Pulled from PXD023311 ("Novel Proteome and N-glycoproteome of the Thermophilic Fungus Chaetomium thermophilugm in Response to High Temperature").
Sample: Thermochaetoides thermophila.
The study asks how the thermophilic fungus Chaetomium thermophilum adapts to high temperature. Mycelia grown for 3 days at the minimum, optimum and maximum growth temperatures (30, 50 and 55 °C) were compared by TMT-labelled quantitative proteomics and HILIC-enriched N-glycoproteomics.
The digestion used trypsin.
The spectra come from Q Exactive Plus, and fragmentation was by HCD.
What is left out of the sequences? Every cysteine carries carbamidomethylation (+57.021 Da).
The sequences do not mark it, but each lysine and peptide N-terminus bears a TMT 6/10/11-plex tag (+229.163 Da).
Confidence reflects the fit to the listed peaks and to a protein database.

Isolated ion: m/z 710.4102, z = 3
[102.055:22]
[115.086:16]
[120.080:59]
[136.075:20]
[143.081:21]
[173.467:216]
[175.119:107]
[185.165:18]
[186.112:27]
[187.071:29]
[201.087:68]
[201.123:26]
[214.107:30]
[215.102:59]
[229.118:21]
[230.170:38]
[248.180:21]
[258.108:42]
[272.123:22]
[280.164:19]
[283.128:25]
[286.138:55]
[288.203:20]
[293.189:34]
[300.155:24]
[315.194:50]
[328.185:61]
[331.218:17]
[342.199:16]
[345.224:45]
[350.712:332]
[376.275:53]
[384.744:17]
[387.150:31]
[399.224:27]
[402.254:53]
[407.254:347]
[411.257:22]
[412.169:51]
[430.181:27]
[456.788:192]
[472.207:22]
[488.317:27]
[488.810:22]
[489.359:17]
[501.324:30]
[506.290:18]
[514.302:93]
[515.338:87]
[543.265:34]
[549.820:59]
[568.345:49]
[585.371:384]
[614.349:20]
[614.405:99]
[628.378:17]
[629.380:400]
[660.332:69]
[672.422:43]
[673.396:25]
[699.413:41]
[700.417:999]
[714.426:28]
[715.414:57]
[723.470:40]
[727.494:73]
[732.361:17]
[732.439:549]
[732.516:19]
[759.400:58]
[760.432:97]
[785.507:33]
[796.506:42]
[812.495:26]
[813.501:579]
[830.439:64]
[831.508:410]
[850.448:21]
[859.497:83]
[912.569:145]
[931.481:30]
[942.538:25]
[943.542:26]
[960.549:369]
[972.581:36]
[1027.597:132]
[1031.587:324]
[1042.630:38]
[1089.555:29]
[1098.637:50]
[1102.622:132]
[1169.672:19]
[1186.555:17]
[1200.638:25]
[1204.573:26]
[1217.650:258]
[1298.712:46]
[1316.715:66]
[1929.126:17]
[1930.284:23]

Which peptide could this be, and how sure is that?
* TALNALVDAAEVFPSIIR | 99%

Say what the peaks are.
102.055 imm E | 115.086 AA-CO internal | 120.080 imm F | 143.081 AA internal | 175.119 y1 | 187.071 DA internal | 201.087 AE internal | 201.123 SI internal | 215.102 VD internal | 229.118 EV internal | 230.170 tag ion | 258.108 DAA internal | 272.123 AAE internal | 286.138 VDA internal | 288.203 y2 | 293.189 y5++ | 300.155 AEV internal | 328.185 LVD internal | 331.218 b1 | 387.150 DAAE internal | 399.224 ALVD internal | 402.254 b2 | 407.254 y7-H2O++ | 411.257 PSII internal | 488.317 y4 | 515.338 b3 | 568.345 y5-NH3 | 585.371 y5 | 629.380 b4 | 672.422 a5 | 700.417 b5 | 714.426 y6-H2O | 732.439 y6 | 785.507 a6 | 813.501 b6 | 831.508 y7 | 912.569 b7 | 942.538 y8-H2O | 943.542 y8-H2O iso1 | 960.549 y8 | 1027.597 b8 | 1031.587 y9 | 1098.637 b9 | 1102.622 y10 | 1169.672 b10 | 1217.650 y11 | 1298.712 b11 | 1316.715 y12
Looks chimeric with: ASILLSLDGTTAVAEDIGR (3+), giving 345.224 y3 | 501.324 b3 | 614.405 b4 | 660.332 y6 | 727.494 b5 | 759.400 y7 | 830.439 y8 | 931.481 y9 | 1042.630 b8 | 1089.555 y11 | 1204.573 y12